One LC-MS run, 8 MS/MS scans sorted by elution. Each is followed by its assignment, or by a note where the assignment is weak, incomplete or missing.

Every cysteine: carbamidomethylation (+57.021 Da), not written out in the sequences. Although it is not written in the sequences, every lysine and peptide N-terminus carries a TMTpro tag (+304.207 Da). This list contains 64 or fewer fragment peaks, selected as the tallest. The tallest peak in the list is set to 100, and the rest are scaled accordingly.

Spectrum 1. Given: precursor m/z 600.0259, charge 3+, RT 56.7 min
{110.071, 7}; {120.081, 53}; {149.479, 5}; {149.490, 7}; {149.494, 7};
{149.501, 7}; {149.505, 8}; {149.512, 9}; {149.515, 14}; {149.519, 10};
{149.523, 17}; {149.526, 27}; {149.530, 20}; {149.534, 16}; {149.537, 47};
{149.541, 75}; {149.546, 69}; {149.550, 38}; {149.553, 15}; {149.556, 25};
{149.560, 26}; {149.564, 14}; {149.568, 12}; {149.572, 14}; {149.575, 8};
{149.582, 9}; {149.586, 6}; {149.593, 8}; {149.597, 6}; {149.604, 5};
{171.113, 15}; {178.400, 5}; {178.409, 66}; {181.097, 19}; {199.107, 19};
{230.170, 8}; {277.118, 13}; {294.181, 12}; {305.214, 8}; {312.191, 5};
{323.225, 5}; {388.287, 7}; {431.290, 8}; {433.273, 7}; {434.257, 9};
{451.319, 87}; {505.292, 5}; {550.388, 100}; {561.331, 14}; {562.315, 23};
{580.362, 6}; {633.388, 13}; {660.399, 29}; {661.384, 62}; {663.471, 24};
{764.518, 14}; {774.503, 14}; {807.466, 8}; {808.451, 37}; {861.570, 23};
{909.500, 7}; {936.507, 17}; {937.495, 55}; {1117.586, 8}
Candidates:
1. Q[Deamidated]AGVFEPTIVK, probability 0.98
Mods: deamidation on Q1
Backbone bonds with an ion: 10 of 10
From protein: T-complex protein 1 subunit alpha (TCP1, P17987)
Residues: 500-510
Matched peaks: 120.081 [imm F], 294.181 [int PTI-H2O], 305.214 [intact tag], 312.191 [int PTI], 431.290 [y5 2+], 434.257 [b1], 451.319 [y1], 505.292 [b2], 550.388 [y2], 562.315 [b3], 633.388 [a4], 661.384 [b4], 663.471 [y3], 764.518 [y4], 808.451 [b5], 861.570 [y5], 909.500 [a6], 937.495 [b6], 1117.586 [b8-H2O]

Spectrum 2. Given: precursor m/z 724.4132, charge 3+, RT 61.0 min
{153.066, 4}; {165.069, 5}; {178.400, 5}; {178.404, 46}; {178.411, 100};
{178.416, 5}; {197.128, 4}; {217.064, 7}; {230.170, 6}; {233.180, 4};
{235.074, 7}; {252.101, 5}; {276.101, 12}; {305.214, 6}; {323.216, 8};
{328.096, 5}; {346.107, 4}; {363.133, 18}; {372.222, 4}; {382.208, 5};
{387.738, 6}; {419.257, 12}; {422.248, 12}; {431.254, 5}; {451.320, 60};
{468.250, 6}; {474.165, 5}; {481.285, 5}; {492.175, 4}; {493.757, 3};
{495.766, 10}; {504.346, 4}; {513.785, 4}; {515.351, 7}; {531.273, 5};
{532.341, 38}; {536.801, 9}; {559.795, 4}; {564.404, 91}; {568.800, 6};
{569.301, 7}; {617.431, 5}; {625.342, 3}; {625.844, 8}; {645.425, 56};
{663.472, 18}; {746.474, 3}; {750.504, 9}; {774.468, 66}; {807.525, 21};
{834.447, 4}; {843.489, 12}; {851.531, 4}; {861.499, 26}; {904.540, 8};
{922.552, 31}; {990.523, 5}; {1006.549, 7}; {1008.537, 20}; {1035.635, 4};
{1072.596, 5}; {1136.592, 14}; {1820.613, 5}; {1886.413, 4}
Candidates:
1. NLIESM[Oxidation]QIN[Deamidated]GSVLK, probability 0.99
Mods: oxidation on M6 and deamidation on N9
Backbone bonds with an ion: 13 of 13
From protein: Trifunctional purine biosynthetic protein adenosine-3 (GART, P22102)
Residues: 780-793
Matched peaks: 217.064 [int SM[Oxidation]-H2O], 235.074 [int SM[Oxidation]], 276.101 [int M[Oxidation]Q], 305.214 [intact tag], 363.133 [int SM[Oxidation]Q], 419.257 [b1], 451.320 [y1], 492.175 [int ESM[Oxidation]Q], 504.346 [a2], 532.341 [b2], 564.404 [y2], 617.431 [a3], 645.425 [b3], 663.472 [y3], 746.474 [a4], 750.504 [y4], 774.468 [b4], 807.525 [y5], 843.489 [b5-H2O], 861.499 [b5], 904.540 [y6-H2O], 922.552 [y6], 990.523 [b6-H2O], 1008.537 [b6], 1035.635 [y7], 1072.596 [b7-CH4SO], 1136.592 [b7]

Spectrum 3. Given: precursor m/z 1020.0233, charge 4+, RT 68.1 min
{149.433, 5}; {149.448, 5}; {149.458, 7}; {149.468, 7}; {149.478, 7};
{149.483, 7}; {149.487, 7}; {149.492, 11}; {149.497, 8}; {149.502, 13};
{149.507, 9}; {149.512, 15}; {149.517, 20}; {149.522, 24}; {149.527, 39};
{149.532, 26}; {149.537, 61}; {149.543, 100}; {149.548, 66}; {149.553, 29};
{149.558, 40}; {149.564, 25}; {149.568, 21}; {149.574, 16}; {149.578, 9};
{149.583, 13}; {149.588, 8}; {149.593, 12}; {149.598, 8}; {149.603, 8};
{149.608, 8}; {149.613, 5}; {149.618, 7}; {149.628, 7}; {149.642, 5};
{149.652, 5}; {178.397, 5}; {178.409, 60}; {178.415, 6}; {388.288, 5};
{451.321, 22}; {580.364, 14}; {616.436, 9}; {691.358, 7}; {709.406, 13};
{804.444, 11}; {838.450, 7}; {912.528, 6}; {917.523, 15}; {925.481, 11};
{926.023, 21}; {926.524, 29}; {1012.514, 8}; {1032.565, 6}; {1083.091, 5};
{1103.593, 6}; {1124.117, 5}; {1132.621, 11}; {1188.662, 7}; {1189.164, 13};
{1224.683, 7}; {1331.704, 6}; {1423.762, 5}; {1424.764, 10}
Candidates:
1. QEELLGELDSKPDTVIAN[Deamidated]GEDTTSSEEEK, probability 0.90
Mods: deamidation on N18
Backbone bonds with an ion: 13 of 28
From protein: Unconventional prefoldin RPB5 interactor 1 (URI1, O94763)
Residues: 220-248
Matched peaks: 451.321 [y1], 580.364 [y2], 691.358 [b3], 709.406 [y3], 804.444 [b4], 838.450 [y4], 917.523 [b5], 925.481 [y5], 926.023 [b11 2+], 926.524 [b11 2+ 13C], 1012.514 [y6], 1103.593 [b7], 1188.662 [b16 2+], 1189.164 [b16 2+ 13C], 1331.704 [b9]

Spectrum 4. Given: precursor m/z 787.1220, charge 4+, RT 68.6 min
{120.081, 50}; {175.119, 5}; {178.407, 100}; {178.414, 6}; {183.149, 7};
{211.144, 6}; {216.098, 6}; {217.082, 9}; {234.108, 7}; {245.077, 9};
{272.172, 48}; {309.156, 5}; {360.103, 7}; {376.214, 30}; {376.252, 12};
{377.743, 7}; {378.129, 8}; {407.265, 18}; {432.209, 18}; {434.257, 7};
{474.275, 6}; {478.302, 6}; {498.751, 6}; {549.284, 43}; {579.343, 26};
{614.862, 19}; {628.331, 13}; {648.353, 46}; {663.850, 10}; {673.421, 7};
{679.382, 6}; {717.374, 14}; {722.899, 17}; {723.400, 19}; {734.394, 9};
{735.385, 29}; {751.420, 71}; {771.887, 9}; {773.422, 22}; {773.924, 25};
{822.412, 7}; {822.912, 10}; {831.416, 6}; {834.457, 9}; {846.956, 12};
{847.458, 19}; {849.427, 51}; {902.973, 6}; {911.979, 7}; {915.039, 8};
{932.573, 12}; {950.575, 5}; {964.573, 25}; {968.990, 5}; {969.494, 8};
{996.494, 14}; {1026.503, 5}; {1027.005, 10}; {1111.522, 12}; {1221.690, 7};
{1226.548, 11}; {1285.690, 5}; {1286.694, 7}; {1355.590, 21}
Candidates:
1. EDVSNFDDEFTSEAPILT[Phospho]PPREPR, probability 0.99
Mods: phosphorylation on T18
Backbone bonds with an ion: 16 of 23
From protein: Serine/threonine-protein kinase N2 (PKN2, Q16513)
Residues: 941-964
Matched peaks: 120.081 [imm F], 175.119 [y1], 183.149 [int PI-CO], 211.144 [int PI], 217.082 [int SE], 245.077 [int DE], 272.172 [y2], 360.103 [int DDE], 376.214 [y6 2+], 378.129 [int FDD], 434.257 [b1], 474.275 [y8-H3PO4 2+], 549.284 [b2], 579.343 [y10-H3PO4 2+], 614.862 [y11-H3PO4 2+], 628.331 [y10 2+], 648.353 [b3], 663.850 [y11 2+], 679.382 [y12-H3PO4 2+], 717.374 [b4-H2O], 722.899 [y13-H3PO4 2+], 723.400 [y13-H3PO4 2+ 13C], 734.394 [y6-NH3], 735.385 [b4], 751.420 [y6], 771.887 [y13 2+], 773.422 [y14-H3PO4 2+], 773.924 [y14-H3PO4 2+ 13C], 822.412 [y14 2+], 822.912 [y14 2+ 13C], 831.416 [b5-H2O], 834.457 [y7-H3PO4], 846.956 [y15-H3PO4 2+], 847.458 [y15-H3PO4 2+ 13C], 849.427 [b5], 968.990 [y17-H3PO4 2+], 969.494 [y17-H3PO4 2+ 13C], 996.494 [b6], 1026.503 [y18-H3PO4 2+], 1027.005 [y18-H3PO4 2+ 13C], 1111.522 [b7], 1226.548 [b8], 1355.590 [b9]

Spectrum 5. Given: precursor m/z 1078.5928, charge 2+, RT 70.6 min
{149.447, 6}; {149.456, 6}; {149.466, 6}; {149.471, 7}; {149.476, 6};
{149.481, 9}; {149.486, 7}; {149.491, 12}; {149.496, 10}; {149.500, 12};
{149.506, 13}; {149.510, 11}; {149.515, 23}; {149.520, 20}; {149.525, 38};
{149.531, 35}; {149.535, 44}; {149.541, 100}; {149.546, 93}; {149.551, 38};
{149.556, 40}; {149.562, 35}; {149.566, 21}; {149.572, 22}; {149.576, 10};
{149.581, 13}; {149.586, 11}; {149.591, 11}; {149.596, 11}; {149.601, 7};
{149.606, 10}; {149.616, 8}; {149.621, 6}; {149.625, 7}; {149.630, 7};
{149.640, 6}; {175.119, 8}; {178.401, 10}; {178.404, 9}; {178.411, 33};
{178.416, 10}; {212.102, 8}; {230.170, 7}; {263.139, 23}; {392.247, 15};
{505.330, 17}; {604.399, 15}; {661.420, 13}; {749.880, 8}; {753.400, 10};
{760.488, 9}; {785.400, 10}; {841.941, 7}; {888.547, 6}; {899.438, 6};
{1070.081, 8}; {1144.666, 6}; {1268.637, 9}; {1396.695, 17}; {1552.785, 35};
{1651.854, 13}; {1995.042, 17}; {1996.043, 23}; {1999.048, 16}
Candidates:
1. SLVGVQQQLQAFNTYR, probability 0.99
Mods: only the fixed ones
Backbone bonds with an ion: 9 of 15
From protein: Spectrin beta chain, non-erythrocytic 1 (SPTBN1, Q01082)
Residues: 333-348
Matched peaks: 175.119 [y1], 392.247 [b1], 505.330 [b2], 604.399 [b3], 661.420 [b4], 760.488 [b5], 888.547 [b6], 899.438 [y7], 1070.081 [precursor-NH3 2+], 1144.666 [b8], 1268.637 [y10], 1396.695 [y11], 1552.785 [y13], 1651.854 [y14]

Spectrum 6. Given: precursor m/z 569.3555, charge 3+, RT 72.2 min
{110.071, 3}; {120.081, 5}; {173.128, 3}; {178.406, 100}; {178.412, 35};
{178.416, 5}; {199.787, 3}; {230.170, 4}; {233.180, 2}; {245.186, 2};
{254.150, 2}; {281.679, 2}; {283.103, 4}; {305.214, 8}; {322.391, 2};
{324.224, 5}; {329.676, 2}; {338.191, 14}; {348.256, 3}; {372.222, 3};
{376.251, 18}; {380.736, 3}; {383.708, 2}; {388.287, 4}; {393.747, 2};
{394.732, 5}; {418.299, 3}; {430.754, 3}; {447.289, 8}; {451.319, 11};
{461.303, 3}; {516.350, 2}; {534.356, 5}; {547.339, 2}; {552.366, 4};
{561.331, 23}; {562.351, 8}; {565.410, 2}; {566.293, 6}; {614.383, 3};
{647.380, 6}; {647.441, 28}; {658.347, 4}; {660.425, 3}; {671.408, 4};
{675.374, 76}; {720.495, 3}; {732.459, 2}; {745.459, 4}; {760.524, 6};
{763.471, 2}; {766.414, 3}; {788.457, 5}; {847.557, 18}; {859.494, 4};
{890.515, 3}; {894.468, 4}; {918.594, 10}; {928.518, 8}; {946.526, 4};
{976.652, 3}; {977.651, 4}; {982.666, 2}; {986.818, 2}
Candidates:
1. AANNIASLLT[Dehydrated]K, probability 0.75
2. anything else, probability 0.25
Matched peaks: 305.214 [intact tag], 324.224 [y3 2+], 348.256 [a1], 376.251 [b1], 447.289 [b2], 451.319 [y1], 534.356 [y2], 561.331 [b3], 647.380 [a4], 647.441 [y3], 658.347 [b4-NH3], 675.374 [b4], 760.524 [y4], 788.457 [b5], 847.557 [y5], 859.494 [b6], 918.594 [y6], 928.518 [b7-H2O], 946.526 [b7]

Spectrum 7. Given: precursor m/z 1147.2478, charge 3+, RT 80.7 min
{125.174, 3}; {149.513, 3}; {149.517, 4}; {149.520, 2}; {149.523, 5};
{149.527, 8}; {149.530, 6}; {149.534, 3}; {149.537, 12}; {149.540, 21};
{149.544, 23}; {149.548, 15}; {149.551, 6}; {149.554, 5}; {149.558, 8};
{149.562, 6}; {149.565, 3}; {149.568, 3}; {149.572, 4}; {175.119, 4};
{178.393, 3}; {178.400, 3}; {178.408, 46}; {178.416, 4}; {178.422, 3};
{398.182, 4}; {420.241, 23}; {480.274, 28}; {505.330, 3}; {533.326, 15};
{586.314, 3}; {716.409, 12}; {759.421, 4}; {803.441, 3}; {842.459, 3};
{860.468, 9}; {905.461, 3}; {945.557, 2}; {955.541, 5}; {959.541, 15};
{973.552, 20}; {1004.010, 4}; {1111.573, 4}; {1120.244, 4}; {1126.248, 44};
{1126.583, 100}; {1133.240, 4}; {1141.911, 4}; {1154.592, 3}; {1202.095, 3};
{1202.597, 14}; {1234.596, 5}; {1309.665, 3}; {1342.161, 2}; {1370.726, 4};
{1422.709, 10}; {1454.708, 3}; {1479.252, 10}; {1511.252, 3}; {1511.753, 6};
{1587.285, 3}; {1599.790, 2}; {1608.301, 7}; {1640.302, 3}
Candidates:
1. DLPETIPWNPTPSM[Oxidation]GGPGTPDSRPPFLSR, probability 0.70
2. DLPETIPWNPTPSMGGP[Oxidation]GTPDSRPPFLSR, probability 0.15
3. anything else, probability 0.15
The peaks do not settle the modification site.
From protein: Serine/threonine-protein kinase N1 (PKN1, Q16512)
Residues: 335-363
Matched peaks, taking the likeliest candidate: 175.119 [y1], 398.182 [int PWN], 420.241 [b1], 480.274 [y8 2+], 505.330 [a2], 533.326 [b2], 586.314 [y10 2+], 716.409 [y6], 759.421 [b4], 842.459 [b5-H2O], 860.468 [b5], 945.557 [a6], 955.541 [b6-H2O], 959.541 [y8], 973.552 [b6], 1154.592 [y10-NH3], 1370.726 [b9]

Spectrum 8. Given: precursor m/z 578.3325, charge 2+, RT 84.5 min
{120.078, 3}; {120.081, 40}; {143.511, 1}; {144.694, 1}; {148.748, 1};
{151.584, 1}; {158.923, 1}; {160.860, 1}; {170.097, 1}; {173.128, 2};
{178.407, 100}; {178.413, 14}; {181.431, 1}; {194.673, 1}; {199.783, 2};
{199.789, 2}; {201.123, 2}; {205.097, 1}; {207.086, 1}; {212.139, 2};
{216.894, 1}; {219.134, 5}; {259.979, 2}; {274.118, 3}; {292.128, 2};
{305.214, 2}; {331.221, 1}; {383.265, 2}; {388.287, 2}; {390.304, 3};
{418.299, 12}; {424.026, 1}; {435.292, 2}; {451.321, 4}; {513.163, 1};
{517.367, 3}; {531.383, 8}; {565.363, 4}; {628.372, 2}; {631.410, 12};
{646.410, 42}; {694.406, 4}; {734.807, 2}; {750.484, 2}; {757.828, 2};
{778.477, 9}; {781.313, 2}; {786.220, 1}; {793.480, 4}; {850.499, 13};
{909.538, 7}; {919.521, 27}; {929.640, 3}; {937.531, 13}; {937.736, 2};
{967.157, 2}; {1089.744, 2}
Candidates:
1. LLDFGSLS, probability 0.99
Mods: only the fixed ones
Backbone bonds with an ion: 6 of 7
From protein: Small ribosomal subunit protein eS17 (RPS17, P08708)
Residues: 108-115
Matched peaks: 120.081 [imm F], 201.123 [y2-H2O], 205.097 [int FG], 219.134 [y2], 274.118 [int FGS-H2O], 292.128 [int FGS], 305.214 [intact tag], 390.304 [a1], 418.299 [b1], 531.383 [b2], 646.410 [b3], 793.480 [b4], 850.499 [b5], 909.538 [a6], 919.521 [b6-H2O], 937.531 [b6]

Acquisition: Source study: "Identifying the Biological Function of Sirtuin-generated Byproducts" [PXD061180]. In terms of species, the sample is from Homo sapiens. Sample details: strain: HCT116; material: cell lysate; extract: soluble fraction after 48-58 °C heat gradient; multiplexed treatments: water control, O-acetyl-ADP-ribose, ADP-ribose, nicotinamide, NAD, AMP (1 mM each). enzyme=trypsin. Instrument: Orbitrap Fusion Lumos (fragmentation by HCD).